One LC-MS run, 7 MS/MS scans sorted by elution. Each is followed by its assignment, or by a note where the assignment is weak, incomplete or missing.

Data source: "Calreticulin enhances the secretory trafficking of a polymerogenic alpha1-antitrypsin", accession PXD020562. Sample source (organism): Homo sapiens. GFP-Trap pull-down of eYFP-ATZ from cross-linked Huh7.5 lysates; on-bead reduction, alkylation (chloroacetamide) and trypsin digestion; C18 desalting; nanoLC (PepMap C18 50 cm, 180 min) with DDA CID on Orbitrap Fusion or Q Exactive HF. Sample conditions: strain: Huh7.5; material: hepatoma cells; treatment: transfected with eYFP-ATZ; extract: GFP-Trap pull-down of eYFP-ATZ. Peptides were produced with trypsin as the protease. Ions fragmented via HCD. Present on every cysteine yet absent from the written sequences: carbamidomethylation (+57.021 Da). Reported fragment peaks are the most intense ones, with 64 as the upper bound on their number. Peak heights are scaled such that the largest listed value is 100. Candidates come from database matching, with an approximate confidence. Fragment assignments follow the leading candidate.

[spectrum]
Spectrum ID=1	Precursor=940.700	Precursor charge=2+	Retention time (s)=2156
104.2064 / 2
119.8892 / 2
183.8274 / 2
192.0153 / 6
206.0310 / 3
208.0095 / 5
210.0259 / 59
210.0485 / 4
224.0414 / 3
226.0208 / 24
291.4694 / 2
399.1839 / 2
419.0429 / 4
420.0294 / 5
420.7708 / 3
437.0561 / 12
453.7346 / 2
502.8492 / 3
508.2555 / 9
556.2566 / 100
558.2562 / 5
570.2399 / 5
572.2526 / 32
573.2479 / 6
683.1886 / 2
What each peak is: none made
Putative peptide: not identified

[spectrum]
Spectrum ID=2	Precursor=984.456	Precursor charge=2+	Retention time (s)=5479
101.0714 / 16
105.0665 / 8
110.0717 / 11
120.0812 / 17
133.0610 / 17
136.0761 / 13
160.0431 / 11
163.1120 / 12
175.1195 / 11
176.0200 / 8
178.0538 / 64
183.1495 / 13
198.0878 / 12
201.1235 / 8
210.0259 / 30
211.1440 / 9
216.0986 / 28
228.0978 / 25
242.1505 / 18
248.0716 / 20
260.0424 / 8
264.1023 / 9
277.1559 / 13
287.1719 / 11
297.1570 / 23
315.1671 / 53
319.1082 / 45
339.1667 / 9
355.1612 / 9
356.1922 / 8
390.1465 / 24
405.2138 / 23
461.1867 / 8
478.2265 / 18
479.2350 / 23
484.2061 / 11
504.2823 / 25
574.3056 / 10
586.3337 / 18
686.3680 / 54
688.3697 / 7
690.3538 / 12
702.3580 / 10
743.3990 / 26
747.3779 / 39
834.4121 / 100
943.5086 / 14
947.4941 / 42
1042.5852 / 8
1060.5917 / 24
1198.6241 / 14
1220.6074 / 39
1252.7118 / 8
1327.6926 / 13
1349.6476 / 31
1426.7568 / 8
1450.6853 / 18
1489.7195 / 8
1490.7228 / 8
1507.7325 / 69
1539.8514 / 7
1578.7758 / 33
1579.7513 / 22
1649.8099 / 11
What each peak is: none made
Putative peptide: no confident match

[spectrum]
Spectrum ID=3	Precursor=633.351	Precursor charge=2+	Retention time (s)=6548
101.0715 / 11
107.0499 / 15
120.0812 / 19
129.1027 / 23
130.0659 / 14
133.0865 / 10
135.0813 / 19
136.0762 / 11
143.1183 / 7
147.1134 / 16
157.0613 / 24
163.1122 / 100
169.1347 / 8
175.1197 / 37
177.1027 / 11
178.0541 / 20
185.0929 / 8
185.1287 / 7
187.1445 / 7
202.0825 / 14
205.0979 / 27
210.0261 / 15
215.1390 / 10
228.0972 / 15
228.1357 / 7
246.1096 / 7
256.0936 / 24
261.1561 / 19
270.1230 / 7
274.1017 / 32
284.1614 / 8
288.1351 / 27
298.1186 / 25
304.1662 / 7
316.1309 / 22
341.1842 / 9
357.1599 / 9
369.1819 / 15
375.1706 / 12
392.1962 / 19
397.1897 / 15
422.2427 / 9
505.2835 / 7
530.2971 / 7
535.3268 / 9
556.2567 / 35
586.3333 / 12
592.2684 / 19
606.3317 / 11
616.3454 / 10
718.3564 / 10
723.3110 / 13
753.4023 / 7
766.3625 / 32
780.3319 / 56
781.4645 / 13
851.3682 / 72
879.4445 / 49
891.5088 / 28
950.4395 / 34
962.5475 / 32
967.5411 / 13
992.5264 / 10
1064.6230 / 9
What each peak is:
175.1197  y1 +R
891.5088  y8
962.5475  y9 +A
205.0979  b2 +GF
304.1662  b3 +V
718.3564  b8
177.1027  a2
120.0812  imm F
Putative peptide: GFVAGATNILFR, possible
Likely interfering peptide: DGTILCTLMNK (2+), giving y1 147.1134, y2 261.1561, y3 392.1962, y4 505.2835, y5 606.3317, y6 766.3625, y7 879.4445, y8 992.5264

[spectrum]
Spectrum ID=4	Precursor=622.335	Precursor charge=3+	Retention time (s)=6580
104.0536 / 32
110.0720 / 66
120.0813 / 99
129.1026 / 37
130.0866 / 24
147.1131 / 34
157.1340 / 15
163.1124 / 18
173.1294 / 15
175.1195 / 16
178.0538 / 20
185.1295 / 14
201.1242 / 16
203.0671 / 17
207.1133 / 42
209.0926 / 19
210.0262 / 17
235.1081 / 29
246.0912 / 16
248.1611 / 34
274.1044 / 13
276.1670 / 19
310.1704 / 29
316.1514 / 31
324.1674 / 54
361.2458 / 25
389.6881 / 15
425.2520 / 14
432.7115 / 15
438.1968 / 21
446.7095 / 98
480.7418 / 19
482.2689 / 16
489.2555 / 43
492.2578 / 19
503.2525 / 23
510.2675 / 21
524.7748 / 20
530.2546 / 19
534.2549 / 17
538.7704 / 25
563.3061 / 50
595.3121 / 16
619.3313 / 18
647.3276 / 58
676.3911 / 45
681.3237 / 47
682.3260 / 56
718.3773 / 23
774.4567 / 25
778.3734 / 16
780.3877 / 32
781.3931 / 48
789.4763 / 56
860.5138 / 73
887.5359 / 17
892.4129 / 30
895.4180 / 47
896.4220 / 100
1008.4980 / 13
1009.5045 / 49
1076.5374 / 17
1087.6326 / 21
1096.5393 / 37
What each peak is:
175.1195  y1 +R
510.2675  y4 +YTA
681.3237  y6 +GN
778.3734  y7 +P
389.6881  y7²⁺
892.4129  y8 +N
446.7095  y8²⁺
503.2525  y9²⁺ +L
492.2578  y4-H2O
438.1968  y8-NH3²⁺
Putative peptide: YGGAKLNRLNPGNYTAR, possible

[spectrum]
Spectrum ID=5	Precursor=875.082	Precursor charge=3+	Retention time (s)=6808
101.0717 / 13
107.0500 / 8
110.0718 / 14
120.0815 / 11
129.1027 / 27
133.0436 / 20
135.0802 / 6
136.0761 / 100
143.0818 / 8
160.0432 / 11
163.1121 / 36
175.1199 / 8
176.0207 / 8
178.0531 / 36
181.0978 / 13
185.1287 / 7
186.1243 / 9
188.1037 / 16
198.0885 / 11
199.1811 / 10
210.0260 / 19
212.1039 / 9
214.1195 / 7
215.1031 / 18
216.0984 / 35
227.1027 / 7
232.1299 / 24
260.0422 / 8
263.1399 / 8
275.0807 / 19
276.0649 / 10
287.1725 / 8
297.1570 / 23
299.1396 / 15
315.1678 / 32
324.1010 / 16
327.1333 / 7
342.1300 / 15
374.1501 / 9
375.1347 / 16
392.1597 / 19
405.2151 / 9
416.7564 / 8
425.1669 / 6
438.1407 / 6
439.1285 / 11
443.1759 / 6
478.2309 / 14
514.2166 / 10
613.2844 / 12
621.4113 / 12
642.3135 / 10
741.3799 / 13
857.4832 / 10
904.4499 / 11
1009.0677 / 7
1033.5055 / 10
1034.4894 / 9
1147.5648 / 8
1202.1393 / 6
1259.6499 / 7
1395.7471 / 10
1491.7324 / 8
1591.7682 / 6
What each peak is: none made
Putative peptide: no peptide assigned

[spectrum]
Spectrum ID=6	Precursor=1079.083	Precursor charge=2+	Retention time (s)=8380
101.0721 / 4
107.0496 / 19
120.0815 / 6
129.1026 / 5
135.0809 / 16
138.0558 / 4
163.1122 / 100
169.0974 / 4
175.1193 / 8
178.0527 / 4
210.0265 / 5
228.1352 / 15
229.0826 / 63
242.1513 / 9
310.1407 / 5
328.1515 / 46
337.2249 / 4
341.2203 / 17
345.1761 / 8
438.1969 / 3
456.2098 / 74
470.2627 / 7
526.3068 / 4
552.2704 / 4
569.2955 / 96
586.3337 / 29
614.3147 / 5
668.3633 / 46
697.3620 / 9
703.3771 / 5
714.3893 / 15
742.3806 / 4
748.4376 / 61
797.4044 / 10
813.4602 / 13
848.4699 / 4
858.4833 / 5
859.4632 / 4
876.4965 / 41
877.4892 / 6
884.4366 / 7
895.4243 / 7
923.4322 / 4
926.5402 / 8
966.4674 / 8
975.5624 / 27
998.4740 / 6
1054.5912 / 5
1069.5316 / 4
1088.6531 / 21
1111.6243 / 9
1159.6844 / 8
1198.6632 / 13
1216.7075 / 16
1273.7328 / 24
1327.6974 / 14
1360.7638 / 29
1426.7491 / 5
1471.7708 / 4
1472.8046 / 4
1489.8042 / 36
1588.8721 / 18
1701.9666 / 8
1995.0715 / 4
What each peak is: none made
Putative peptide: no reliable match

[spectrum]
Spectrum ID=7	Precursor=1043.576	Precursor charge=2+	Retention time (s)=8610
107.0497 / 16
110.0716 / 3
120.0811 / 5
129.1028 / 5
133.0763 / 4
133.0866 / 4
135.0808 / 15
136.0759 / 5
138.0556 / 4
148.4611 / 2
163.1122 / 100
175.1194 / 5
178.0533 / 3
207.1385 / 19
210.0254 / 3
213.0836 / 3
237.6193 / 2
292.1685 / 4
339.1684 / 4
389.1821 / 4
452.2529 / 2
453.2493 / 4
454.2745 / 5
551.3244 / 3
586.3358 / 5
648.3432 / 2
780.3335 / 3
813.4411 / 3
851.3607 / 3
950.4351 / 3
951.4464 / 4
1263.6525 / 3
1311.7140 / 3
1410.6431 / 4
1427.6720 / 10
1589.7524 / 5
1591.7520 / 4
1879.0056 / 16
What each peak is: none made
Putative peptide: none found